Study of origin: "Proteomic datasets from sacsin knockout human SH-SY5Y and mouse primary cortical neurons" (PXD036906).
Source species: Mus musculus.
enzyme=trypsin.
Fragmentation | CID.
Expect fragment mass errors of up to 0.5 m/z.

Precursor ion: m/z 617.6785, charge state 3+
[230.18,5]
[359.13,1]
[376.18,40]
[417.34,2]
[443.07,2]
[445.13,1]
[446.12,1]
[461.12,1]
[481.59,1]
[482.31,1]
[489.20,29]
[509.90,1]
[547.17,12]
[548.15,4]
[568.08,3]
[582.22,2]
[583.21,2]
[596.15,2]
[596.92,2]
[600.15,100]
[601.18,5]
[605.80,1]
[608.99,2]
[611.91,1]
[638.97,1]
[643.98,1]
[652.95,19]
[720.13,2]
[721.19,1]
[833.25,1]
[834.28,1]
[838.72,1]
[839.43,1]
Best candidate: [TMT6plex]-ITYLLEDNLPQFR
Confidence in the match: 90%
Theoretical neutral mass: 1850.0141 Da; Intensity explained: 14%; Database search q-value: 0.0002; Order not shown by the fragments: I1-N8, P10-R13
Fragment annotation: {"547.17": "y4", "548.15": "y4 M+1", "596.15": "b8++", "652.95": "b9++"}